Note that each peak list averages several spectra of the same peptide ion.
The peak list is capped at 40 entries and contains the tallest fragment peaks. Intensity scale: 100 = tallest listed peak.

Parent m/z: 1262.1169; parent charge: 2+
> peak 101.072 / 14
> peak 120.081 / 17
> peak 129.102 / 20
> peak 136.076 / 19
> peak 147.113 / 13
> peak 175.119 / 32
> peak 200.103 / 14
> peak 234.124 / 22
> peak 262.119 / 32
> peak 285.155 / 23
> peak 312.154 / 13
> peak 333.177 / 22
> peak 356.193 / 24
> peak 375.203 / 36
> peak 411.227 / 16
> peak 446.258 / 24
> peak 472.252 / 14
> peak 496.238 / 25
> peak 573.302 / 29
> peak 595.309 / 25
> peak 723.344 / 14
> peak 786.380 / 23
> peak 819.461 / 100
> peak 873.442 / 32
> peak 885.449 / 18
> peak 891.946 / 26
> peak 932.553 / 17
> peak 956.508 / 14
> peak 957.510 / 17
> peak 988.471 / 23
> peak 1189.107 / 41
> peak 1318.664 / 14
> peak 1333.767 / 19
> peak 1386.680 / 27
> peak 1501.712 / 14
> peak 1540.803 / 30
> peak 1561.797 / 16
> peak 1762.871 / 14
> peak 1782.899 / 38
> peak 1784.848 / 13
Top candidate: NFLAN[+0.9840]YC[+57.0215]VGFEQFLPYLLGEK
Reliability: 90%
Also possible: none found
Mods: deamidation on N5 and carbamidomethylation on C7
Backbone bonds with an ion: 8 of 20
From protein: Trimethylamine-N-oxide reductase 1 (torA, P33225)
Stretches of unproven order: N1-F2, A4-V8, G9-F13, P15-L17, G19-E20
Ions assigned: 819.461 is y7, 375.203 is b3, 262.119 is b2, 1540.803 is y13, 891.946 is y15-NH3^2, 446.258 is y4, 234.124 is a2, 333.177 is y3, 129.102 is y1-H2O, 136.076 is immonium Y, 932.553 is y8, 120.081 is immonium F, 101.072 is immonium Q, 147.113 is y1

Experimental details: The sample under study is from Escherichia coli. Tandem mass spectra were obtained by HCD.